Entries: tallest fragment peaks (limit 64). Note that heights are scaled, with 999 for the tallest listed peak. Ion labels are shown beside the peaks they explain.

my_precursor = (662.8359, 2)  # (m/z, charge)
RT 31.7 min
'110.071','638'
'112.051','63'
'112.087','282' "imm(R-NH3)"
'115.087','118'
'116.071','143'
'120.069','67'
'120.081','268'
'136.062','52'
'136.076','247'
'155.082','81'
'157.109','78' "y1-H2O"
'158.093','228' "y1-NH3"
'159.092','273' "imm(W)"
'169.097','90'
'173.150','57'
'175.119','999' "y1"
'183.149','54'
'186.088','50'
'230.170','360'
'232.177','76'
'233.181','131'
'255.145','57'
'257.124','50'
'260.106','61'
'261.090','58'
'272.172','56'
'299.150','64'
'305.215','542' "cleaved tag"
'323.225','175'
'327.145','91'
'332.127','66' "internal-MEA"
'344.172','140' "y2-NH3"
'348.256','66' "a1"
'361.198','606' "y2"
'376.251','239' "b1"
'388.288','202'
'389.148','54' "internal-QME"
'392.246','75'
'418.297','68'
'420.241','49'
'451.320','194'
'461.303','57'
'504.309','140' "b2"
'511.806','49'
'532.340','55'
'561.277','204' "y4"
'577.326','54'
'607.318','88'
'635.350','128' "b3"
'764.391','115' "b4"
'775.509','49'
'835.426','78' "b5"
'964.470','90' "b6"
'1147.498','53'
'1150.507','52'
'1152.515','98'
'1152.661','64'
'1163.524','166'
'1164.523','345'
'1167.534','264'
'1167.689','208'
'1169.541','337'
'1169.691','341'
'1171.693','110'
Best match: [+304.2071]-AQMEAEWR (prob. 99%)
Modifications: a TMTpro tag on the N-terminus | Monoisotopic mass: 1323.6566 Da | Precursor mass error: +0.5 ppm | Share of listed intensity explained: 42% | Bonds covered: 7 of 7 | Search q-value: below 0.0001 | Protein's organism: Homo sapiens | Observed mass: 1323.657 Da | Residues the ladder does not order: none

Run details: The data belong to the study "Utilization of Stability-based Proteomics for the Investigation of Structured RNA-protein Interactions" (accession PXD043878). organism=Homo sapiens. Experimental condition: strain: LNCaP; material: nuclear lysate. The peptides result from digestion with trypsin. Acquisition details: instrument Orbitrap Exploris 480, fragmentation HCD.